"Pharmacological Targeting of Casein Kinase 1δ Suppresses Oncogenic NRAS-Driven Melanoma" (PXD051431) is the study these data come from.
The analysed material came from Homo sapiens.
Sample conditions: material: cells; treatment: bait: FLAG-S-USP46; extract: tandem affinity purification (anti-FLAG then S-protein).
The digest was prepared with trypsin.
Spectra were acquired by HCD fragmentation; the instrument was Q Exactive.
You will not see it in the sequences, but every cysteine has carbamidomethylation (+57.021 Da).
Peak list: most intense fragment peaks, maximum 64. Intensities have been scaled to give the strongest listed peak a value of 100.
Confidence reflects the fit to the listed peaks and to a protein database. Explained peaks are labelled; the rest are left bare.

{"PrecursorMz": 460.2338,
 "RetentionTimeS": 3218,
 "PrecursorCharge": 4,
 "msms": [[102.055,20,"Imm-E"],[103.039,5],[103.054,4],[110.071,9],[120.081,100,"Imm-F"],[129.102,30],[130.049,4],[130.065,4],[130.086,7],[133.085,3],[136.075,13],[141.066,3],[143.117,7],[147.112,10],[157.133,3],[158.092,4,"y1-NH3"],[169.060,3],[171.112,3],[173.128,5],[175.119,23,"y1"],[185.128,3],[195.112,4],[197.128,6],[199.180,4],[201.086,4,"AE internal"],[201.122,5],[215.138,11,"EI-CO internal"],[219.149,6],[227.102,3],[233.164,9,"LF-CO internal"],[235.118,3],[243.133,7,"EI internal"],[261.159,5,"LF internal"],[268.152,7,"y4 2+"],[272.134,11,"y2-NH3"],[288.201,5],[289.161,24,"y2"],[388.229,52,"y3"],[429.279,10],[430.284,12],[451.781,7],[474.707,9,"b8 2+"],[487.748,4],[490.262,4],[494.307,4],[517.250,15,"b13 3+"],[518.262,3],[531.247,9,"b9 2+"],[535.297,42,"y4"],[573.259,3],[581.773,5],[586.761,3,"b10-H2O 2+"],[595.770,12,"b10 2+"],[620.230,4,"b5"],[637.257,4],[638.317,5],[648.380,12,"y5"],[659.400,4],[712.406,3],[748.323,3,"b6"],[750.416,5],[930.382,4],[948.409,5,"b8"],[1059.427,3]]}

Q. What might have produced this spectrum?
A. KSDECKAEIELFVNR
P(correct): 99%
Close rivals: none

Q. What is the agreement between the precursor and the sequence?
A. The calculated m/z is 460.2333, so the error is +1.1 ppm.

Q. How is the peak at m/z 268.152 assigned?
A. Ion y4 2+ is the peak at m/z 268.152: the last 4 residues (FVNR), charge 2+.

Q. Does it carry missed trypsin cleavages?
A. The sequence shows 2: after K1 and K6.